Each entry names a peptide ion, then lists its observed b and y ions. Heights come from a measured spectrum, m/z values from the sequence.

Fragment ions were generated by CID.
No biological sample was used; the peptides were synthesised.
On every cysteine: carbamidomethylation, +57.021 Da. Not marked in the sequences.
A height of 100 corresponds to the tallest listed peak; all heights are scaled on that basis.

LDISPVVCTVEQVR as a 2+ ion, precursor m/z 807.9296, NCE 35
mz:274.187 ab:3 [y(2)], mz:342.202 ab:3 [b(3)], mz:402.246 ab:7 [y(3)], mz:429.234 ab:13 [b(4)], mz:526.287 ab:2 [b(5)], mz:531.289 ab:21 [y(4)], mz:593.816 ab:71 [y(10)^2], mz:625.356 ab:9 [b(6)],
mz:630.357 ab:9 [y(5)], mz:637.332 ab:31 [y(11)^2], mz:693.874 ab:11 [y(12)^2], mz:724.424 ab:23 [b(7)], mz:731.405 ab:16 [y(6)], mz:751.388 ab:2 [y(13)^2], mz:884.455 ab:6 [b(8)], mz:891.435 ab:67 [y(7)],
mz:985.502 ab:4 [b(9)], mz:990.504 ab:39 [y(8)], mz:1084.571 ab:9 [b(10)], mz:1089.572 ab:7 [y(9)], mz:1186.625 ab:100 [y(10)], mz:1213.613 ab:6 [b(11)], mz:1273.657 ab:20 [y(11)], mz:1341.672 ab:4 [b(12)],
mz:1386.741 ab:1 [y(12)], mz:1440.740 ab:11 [b(13)]

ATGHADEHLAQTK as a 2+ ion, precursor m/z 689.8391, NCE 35
mz:230.114 ab:4 [b(3)], mz:248.160 ab:13 [y(2)], mz:341.643 ab:3 [b(7)^2], mz:349.203 ab:2 [y(6)^2], mz:367.172 ab:13 [b(4)], mz:376.219 ab:11 [y(3)], mz:410.173 ab:7 [b(8)^2], mz:438.210 ab:17 [b(5)],
mz:447.256 ab:34 [y(4)], mz:466.715 ab:5 [b(9)^2], mz:502.233 ab:14 [b(10)^2], mz:506.757 ab:11 [y(9)^2], mz:553.237 ab:36 [b(6)], mz:560.340 ab:28 [y(5)], mz:566.263 ab:50 [b(11)^2], mz:575.286 ab:68 [y(10)^2],
mz:603.797 ab:60 [y(11)^2], mz:616.786 ab:24 [b(12)^2], mz:654.321 ab:56 [y(12)^2], mz:682.279 ab:47 [b(7)], mz:697.399 ab:10 [y(6)], mz:819.338 ab:25 [b(8)], mz:826.442 ab:74 [y(7)], mz:932.422 ab:45 [b(9)],
mz:941.469 ab:72 [y(8)], mz:1003.459 ab:33 [b(10)], mz:1012.506 ab:100 [y(9)], mz:1131.518 ab:46 [b(11)], mz:1149.565 ab:2 [y(10)]

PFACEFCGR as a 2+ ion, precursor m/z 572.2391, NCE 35
mz:232.140 ab:4 [y(2)], mz:245.128 ab:21 [b(2)], mz:316.166 ab:16 [b(3)], mz:392.171 ab:11 [y(3)], mz:414.660 ab:3 [y(6)^2], mz:476.196 ab:8 [b(4)], mz:523.713 ab:10 [y(8)^2], mz:539.240 ab:26 [y(4)],
mz:605.239 ab:9 [b(5)], mz:668.282 ab:19 [y(5)], mz:752.307 ab:5 [b(6)], mz:828.313 ab:45 [y(6)], mz:899.350 ab:100 [y(7)], mz:912.338 ab:5 [b(7)], mz:969.359 ab:2 [b(8)], mz:1046.418 ab:17 [y(8)]

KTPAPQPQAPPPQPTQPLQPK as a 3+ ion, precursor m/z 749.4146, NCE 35
mz:244.166 ab:2 [y(2)], mz:398.240 ab:1 [b(4)], mz:454.764 ab:9 [y(8)^2], mz:460.253 ab:2 [b(9)^2], mz:495.293 ab:2 [b(5)], mz:508.780 ab:4 [b(10)^2], mz:557.306 ab:5 [b(11)^2], mz:567.319 ab:3 [y(10)^2],
mz:582.361 ab:5 [y(5)], mz:605.833 ab:3 [b(12)^2], mz:615.846 ab:14 [y(11)^2], mz:623.351 ab:5 [b(6)], mz:664.372 ab:100 [y(12)^2], mz:669.862 ab:11 [b(13)^2], mz:699.891 ab:6 [y(13)^2], mz:710.420 ab:2 [y(6)],
mz:718.388 ab:2 [b(14)^2], mz:720.404 ab:2 [b(7)], mz:811.467 ab:1 [y(7)], mz:812.446 ab:11 [y(15)^2], mz:832.941 ab:4 [b(16)^2], mz:848.462 ab:3 [b(8)], mz:908.520 ab:26 [y(8)], mz:919.500 ab:46 [b(9)],
mz:925.002 ab:9 [y(17)^2], mz:938.010 ab:2 [b(18)^2], mz:1002.039 ab:8 [b(19)^2], mz:1009.047 ab:11 [y(19)^2], mz:1016.552 ab:4 [b(10)], mz:1036.579 ab:2 [y(9)], mz:1133.631 ab:8 [y(10)], mz:1230.684 ab:4 [y(11)],
mz:1327.737 ab:2 [y(12)], mz:1338.716 ab:4 [b(13)]

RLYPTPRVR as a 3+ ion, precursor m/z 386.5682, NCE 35
mz:135.600 ab:9 [b(2)^2], mz:175.119 ab:49 [y(1)], mz:215.648 ab:4 [y(3)^2], mz:217.132 ab:3 [b(3)^2], mz:264.174 ab:18 [y(4)^2], mz:265.658 ab:5 [b(4)^2], mz:270.192 ab:8 [b(2)], mz:274.187 ab:13 [y(2)],
mz:314.698 ab:6 [y(5)^2], mz:316.182 ab:26 [b(5)^2], mz:363.224 ab:18 [y(6)^2], mz:364.708 ab:100 [b(6)^2], mz:430.288 ab:8 [y(3)], mz:433.256 ab:47 [b(3)], mz:442.759 ab:33 [b(7)^2], mz:444.756 ab:19 [y(7)^2],
mz:492.293 ab:27 [b(8)^2], mz:501.298 ab:53 [y(8)^2], mz:527.341 ab:15 [y(4)], mz:530.309 ab:5 [b(4)], mz:631.356 ab:6 [b(5)], mz:725.442 ab:4 [y(6)]

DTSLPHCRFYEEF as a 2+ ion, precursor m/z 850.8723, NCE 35
mz:304.114 ab:1 [b(3)], mz:406.174 ab:2 [b(7)^2], mz:417.198 ab:2 [b(4)], mz:424.171 ab:1 [y(3)], mz:557.759 ab:3 [b(9)^2], mz:587.235 ab:2 [y(4)], mz:594.251 ab:10 [y(8)^2], mz:639.290 ab:10 [b(10)^2],
mz:642.777 ab:39 [y(9)^2], mz:651.310 ab:5 [b(6)], mz:699.319 ab:6 [y(10)^2], mz:703.812 ab:43 [b(11)^2], mz:734.303 ab:2 [y(5)], mz:742.835 ab:11 [y(11)^2], mz:768.333 ab:100 [b(12)^2], mz:793.359 ab:39 [y(12)^2],
mz:811.340 ab:5 [b(7)], mz:890.404 ab:8 [y(6)], mz:967.441 ab:5 [b(8)], mz:1050.435 ab:17 [y(7)], mz:1114.510 ab:9 [b(9)], mz:1187.494 ab:7 [y(8)], mz:1277.573 ab:11 [b(10)], mz:1284.547 ab:64 [y(9)],
mz:1397.631 ab:1 [y(10)], mz:1406.616 ab:6 [b(11)]

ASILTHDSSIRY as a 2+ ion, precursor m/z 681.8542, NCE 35
mz:272.160 ab:6 [b(3)], mz:312.179 ab:1 [b(6)^2], mz:338.182 ab:8 [y(2)], mz:385.245 ab:5 [b(4)], mz:439.212 ab:32 [y(7)^2], mz:451.266 ab:7 [y(3)], mz:486.292 ab:7 [b(5)], mz:489.736 ab:30 [y(8)^2],
mz:513.267 ab:1 [b(10)^2], mz:538.298 ab:10 [y(4)], mz:546.278 ab:31 [y(9)^2], mz:591.317 ab:55 [b(11)^2], mz:602.820 ab:38 [y(10)^2], mz:623.351 ab:14 [b(6)], mz:625.330 ab:64 [y(5)], mz:646.336 ab:20 [y(11)^2],
mz:738.378 ab:21 [b(7)], mz:740.357 ab:60 [y(6)], mz:825.410 ab:6 [b(8)], mz:877.416 ab:97 [y(7)], mz:912.442 ab:4 [b(9)], mz:978.464 ab:100 [y(8)], mz:1025.526 ab:4 [b(10)], mz:1091.548 ab:23 [y(9)],
mz:1204.632 ab:2 [y(10)]

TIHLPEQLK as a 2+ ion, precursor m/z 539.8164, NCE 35
mz:352.198 ab:15 [b(3)], mz:432.751 ab:100 [y(7)^2], mz:465.282 ab:13 [b(4)], mz:466.764 ab:2 [b(8)^2], mz:489.293 ab:2 [y(8)^2], mz:517.298 ab:2 [y(4)], mz:614.351 ab:39 [y(5)], mz:691.377 ab:1 [b(6)],
mz:727.435 ab:20 [y(6)], mz:819.436 ab:1 [b(7)], mz:864.494 ab:10 [y(7)], mz:932.520 ab:2 [b(8)]

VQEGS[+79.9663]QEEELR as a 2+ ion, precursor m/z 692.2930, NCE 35
mz:228.134 ab:5 [b(2)], mz:288.203 ab:4 [y(2)], mz:357.177 ab:2 [b(3)], mz:417.246 ab:3 [y(3)], mz:546.288 ab:3 [y(4)], mz:578.730 ab:2 [y(9)^2], mz:642.759 ab:100 [y(10)^2], mz:675.331 ab:10 [y(5)],
mz:803.389 ab:2 [y(6)], mz:970.388 ab:1 [y(7)], mz:1027.409 ab:2 [y(8)], mz:1209.467 ab:1 [b(10)]

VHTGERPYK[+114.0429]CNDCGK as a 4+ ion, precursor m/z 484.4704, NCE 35
mz:147.113 ab:1 [y(1)], mz:204.134 ab:5 [y(2)], mz:237.135 ab:34 [b(2)], mz:332.473 ab:1 [y(7)^3], mz:338.182 ab:4 [b(3)], mz:340.677 ab:5 [b(6)^2], mz:364.165 ab:34 [y(3)], mz:377.136 ab:4 [y(6)^2],
mz:389.204 ab:9 [b(7)^2], mz:395.204 ab:9 [b(4)], mz:448.216 ab:21 [b(10)^3], mz:470.735 ab:83 [b(8)^2], mz:471.212 ab:26 [y(10)^3], mz:479.192 ab:14 [y(4)], mz:498.205 ab:3 [y(7)^2], mz:514.226 ab:1 [y(11)^3],
mz:524.246 ab:14 [b(5)], mz:533.233 ab:13 [y(12)^3], mz:566.916 ab:100 [y(13)^3], mz:579.737 ab:2 [y(8)^2], mz:591.804 ab:7 [b(9)^2], mz:593.235 ab:19 [y(5)], mz:596.923 ab:5 [b(14)^3], mz:612.602 ab:16 [y(14)^3],
mz:628.263 ab:9 [y(9)^2], mz:671.820 ab:5 [b(10)^2], mz:706.314 ab:3 [y(10)^2], mz:728.841 ab:2 [b(11)^2], mz:753.265 ab:8 [y(6)], mz:770.835 ab:4 [y(11)^2], mz:777.400 ab:2 [b(7)], mz:786.355 ab:2 [b(12)^2],
mz:799.346 ab:4 [y(12)^2]

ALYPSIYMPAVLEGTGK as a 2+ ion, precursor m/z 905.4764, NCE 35
mz:348.192 ab:2 [b(3)], mz:362.203 ab:1 [y(4)], mz:491.246 ab:1 [y(5)], mz:604.330 ab:4 [y(6)], mz:645.361 ab:13 [b(6)], mz:703.398 ab:1 [y(7)], mz:731.884 ab:100 [y(14)^2], mz:808.424 ab:6 [b(7)],
mz:813.416 ab:34 [y(15)^2], mz:871.488 ab:23 [y(9)], mz:939.464 ab:8 [b(8)], mz:1002.529 ab:13 [y(10)], mz:1165.592 ab:39 [y(11)], mz:1206.623 ab:2 [b(11)], mz:1278.676 ab:3 [y(12)], mz:1365.708 ab:2 [y(13)],
mz:1462.761 ab:14 [y(14)]